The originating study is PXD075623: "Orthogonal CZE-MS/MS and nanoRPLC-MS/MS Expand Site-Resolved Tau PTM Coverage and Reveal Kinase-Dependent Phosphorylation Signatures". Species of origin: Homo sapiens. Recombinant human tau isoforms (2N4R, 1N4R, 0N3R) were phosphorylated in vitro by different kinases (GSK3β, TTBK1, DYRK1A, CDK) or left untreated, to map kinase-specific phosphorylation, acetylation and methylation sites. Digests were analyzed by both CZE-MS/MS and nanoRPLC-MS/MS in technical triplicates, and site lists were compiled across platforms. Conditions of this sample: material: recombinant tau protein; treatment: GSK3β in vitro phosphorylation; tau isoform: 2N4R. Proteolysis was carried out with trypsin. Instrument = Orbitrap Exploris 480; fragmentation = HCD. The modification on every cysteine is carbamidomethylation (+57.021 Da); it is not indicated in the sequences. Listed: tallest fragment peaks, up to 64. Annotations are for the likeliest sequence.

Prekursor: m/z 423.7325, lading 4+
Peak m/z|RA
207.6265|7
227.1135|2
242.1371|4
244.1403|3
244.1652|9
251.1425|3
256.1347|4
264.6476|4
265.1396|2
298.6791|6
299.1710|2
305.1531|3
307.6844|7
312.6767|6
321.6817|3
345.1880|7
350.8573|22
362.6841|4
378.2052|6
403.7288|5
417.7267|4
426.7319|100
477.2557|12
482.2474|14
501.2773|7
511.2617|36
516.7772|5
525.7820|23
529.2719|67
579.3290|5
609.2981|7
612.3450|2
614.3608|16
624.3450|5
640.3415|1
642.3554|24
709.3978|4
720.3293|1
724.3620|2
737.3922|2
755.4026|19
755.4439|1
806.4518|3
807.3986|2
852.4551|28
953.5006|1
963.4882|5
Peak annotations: 227.1135 = b_2-NH3, 244.1403 = b_2, 244.1652 = y_2, 256.1347 = b_5-H2O(2+), 265.1396 = b_5(2+), 312.6767 = b_6-H2O(2+), 321.6817 = b_6(2+), 345.1880 = b_3, 350.8573 = y_9(3+), 378.2052 = y_6(2+), 417.7267 = y_7-H2O(2+), 426.7319 = y_7(2+), 477.2557 = y_8(2+), 501.2773 = a_5, 511.2617 = b_5-H2O, 516.7772 = y_9-H2O(2+), 525.7820 = y_9(2+), 529.2719 = b_5, 609.2981 = PPT[+27.9949]RE internal, 614.3608 = a_6, 624.3450 = b_6-H2O, 640.3415 = y_5-H2O, 642.3554 = b_6, 737.3922 = y_6-H2O, 755.4026 = y_6, 852.4551 = y_7, 953.5006 = y_8
Proposed sequence: SRTPSLPTPPT[+27.9949]REPK
Reliability: 0.85
Chemical formula: C73H122N22O24
Share of listed intensity explained: 83%
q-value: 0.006
Order taken from the database: S1-R2, P4-S5, P10-E13, P14-K15